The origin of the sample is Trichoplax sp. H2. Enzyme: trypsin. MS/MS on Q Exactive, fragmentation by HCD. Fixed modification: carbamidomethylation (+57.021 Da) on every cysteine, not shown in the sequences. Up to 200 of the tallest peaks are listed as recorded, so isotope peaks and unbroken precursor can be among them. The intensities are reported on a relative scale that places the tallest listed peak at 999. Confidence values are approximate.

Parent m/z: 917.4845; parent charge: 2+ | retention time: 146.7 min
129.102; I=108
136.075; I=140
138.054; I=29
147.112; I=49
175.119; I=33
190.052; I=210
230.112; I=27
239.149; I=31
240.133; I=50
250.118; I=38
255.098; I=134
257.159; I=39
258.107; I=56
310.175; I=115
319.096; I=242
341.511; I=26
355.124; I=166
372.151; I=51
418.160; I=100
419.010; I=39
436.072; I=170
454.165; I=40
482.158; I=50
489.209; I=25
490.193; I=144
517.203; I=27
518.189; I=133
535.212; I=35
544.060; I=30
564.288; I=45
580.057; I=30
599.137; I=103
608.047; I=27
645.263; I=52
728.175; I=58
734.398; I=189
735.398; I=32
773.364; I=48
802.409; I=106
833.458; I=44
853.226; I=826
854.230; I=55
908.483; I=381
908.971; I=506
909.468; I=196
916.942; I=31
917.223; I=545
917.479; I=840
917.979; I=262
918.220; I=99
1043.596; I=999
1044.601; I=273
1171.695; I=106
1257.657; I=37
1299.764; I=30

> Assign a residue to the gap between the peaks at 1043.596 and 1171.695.
That is a gap of 128.099, so it matches lysine (K) (residue mass 128.095).

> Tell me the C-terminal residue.
R = arginine.

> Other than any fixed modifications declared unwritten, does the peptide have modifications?
No modifications to list.

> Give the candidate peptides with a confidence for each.
QENYQKPLVAVQFNR (confidence 99%)

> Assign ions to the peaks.
y9 (1043.596), precursor(2+) (917.479), precursor-NH3(2+) (908.971), precursor-H2O(2+) (908.483), y9 iso1 (1044.601), precursor(2+) iso1 (917.979), precursor-NH3(2+) iso1 (909.468), y6 (734.398), b3-NH3 (355.124), immonium Y (136.075), b4-NH3 (518.189), y10 (1171.695), b2 (258.107), b5-H2O (645.263), b3 (372.151), b6-H2O (773.364), y4 (564.288), y7 (833.458), QK internal (257.159), b4 (535.212), y1 (175.119), y6 iso1 (735.398), y11 (1299.764), b4-H2O (517.203), a2 (230.112)

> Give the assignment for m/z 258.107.
The peak at m/z 258.107 comes from b2, that is, the first 2 residues (QE), charge 1+.

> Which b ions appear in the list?
b2, b3 and b4.